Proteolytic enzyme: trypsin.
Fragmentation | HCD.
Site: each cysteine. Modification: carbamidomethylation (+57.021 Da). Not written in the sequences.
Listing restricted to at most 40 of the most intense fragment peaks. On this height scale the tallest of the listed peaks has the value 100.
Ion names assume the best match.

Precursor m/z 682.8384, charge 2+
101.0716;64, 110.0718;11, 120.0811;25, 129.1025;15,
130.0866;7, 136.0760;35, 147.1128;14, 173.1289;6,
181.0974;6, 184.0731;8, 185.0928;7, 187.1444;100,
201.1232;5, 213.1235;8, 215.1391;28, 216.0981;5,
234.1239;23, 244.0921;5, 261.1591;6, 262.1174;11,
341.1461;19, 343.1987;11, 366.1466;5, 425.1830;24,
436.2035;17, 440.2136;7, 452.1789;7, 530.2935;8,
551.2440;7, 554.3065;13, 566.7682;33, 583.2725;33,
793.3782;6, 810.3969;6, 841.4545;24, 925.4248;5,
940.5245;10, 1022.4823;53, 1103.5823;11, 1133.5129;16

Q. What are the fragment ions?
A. 147.1128 is y1 +K, 436.2035 is y4 +SSD, 583.2725 is y5 +F, 810.3969 is y7 +QV, 925.4248 is y8 +D, 1022.4823 is y9 +P, 215.1391 is b2 +TI, 343.1987 is b3 +Q, 129.1025 is y1-H2O, 130.0866 is y1-NH3, 793.3782 is y7-NH3, 1133.5129 is y10-NH3, 566.7682 is y10-H2O²⁺, 187.1444 is a2, 216.0981 is int. DQ-CO, 244.0921 is int. DQ, 341.1461 is int. QPD, 440.2136 is int. PDQV, 101.0716 is imm Q, 120.0811 is imm F

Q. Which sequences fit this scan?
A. TIQPDQVFSSDK, probability 0.99

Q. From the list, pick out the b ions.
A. b2 and b3.

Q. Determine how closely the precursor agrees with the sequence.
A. The m/z should be 682.8383 in theory, so the error is +0.2 ppm.

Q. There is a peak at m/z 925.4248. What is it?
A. The ion at m/z 925.4248 is y8, corresponding to the last 8 residues (DQVFSSDK), charge 1+.

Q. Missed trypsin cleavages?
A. The peptide contains none.